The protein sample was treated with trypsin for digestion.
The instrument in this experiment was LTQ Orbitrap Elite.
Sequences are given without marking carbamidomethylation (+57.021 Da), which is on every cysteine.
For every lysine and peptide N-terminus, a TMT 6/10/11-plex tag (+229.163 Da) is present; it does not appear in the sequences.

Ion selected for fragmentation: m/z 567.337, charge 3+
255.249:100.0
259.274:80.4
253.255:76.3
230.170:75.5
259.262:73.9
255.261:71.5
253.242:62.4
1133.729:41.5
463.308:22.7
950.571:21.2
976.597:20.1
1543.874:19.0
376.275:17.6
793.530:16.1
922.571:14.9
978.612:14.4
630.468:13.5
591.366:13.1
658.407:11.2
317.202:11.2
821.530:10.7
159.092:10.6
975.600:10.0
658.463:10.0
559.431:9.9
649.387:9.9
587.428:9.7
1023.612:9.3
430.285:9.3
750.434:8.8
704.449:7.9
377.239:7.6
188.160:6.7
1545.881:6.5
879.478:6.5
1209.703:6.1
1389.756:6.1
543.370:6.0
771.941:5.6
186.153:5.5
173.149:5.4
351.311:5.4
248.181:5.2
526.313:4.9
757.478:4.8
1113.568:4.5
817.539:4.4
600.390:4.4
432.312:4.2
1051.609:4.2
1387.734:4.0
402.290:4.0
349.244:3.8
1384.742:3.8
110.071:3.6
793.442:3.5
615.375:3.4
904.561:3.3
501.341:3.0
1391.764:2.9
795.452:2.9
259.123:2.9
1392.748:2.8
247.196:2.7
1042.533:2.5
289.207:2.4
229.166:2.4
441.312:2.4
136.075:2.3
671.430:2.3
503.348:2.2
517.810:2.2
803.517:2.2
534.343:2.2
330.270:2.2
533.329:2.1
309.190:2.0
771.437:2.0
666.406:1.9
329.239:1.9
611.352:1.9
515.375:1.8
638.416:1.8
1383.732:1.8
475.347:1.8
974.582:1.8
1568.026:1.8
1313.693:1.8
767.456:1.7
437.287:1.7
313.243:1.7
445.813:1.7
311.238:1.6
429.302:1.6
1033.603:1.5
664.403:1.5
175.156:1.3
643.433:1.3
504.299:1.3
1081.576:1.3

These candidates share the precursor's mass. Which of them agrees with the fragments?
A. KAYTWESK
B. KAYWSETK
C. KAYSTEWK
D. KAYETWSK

Choice D, KAYETWSK. The number of matched b and y ions is 9 for A, 8 for B, 7 for C and 13 for D.

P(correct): 99%
Assigned peaks: 136.075 imm Y, 159.092 imm W, 230.170 cleaved tag, 376.275 y1, 463.308 y2, 526.313 b5++, 559.431 a1, 587.428 b1, 630.468 a2, 649.387 y3, 658.463 b2, 750.434 y4, 793.530 a3, 803.517 b3-H2O, 821.530 b3, 879.478 y5, 922.571 a4, 950.571 b4, 1033.603 b5-H2O, 1042.533 y6, 1051.609 b5, 1113.568 y7